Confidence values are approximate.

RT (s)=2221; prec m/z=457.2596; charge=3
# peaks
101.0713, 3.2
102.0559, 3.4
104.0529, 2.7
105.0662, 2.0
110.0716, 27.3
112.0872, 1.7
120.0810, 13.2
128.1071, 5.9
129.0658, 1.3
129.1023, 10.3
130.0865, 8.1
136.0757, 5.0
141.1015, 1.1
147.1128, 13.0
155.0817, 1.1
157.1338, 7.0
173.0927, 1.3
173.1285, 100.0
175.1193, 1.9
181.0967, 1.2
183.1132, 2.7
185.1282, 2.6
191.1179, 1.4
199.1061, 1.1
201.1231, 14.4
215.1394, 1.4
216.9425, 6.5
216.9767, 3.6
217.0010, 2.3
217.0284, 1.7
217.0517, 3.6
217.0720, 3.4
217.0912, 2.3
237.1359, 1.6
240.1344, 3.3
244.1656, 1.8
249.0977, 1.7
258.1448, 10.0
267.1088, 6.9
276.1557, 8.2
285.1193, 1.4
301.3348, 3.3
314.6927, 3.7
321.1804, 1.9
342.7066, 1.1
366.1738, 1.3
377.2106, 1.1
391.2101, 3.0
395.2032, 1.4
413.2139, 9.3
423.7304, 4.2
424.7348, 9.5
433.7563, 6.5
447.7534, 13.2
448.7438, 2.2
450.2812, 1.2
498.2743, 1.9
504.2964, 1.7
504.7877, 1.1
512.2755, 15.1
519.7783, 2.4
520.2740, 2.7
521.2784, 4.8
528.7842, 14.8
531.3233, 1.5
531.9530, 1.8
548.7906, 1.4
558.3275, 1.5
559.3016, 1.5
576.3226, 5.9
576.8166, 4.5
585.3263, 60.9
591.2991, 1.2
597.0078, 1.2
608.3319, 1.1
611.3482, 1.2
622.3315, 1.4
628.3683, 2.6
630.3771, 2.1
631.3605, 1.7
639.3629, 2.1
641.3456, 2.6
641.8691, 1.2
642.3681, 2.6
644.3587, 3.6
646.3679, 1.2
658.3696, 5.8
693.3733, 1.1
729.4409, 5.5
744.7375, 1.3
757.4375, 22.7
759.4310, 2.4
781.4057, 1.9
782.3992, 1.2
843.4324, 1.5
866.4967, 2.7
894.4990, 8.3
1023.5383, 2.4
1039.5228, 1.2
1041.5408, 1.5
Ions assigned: immonium E at 102.0559; immonium M at 104.0529; immonium H at 110.0716; immonium R-NH3 at 112.0872; y1-H2O at 129.1023; y1-NH3 at 130.0865; y1 at 147.1128; a2 at 173.1285; b2-H2O at 183.1132; b2 at 201.1231; int. VH at 237.1359; int. HE-H2O at 249.0977; y2-H2O at 258.1448; int. HE at 267.1088; y2 at 276.1557; b6^2 at 314.6927; int. VHE at 366.1738; y3-H2O at 395.2032; y3 at 413.2139; y9-H2O^2 at 519.7783; y9-NH3^2 at 520.2740; y9^2 at 528.7842; y10-H2O^2 at 576.3226; y10-NH3^2 at 576.8166; y10^2 at 585.3263; y5 at 611.3482; y11^2 at 641.8691; y7 at 843.4324
Leading candidate: SIIGRTMVVHEK
Confidence in the match: 0.99
Competing matches: none found
Modifications: none; Theoretical neutral mass: 1368.7548 Da; Mass error: +1.6 ppm; Cleavages seen: 9 of 11; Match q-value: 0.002; Protein's organism: Mus musculus; Precursor neutral mass: 1368.757 Da; Residues whose order the peaks leave open: G4-R5

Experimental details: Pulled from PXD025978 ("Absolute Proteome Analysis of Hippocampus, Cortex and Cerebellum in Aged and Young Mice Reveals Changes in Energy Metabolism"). This one is from Mus musculus. The sample: strain: C57BL/10J; extract: SDS lysate, MED FASP LysC and trypsin digest. Digestion of the proteins employed trypsin. The measurements used Q Exactive HF as the mass spectrometer and HCD for fragmentation.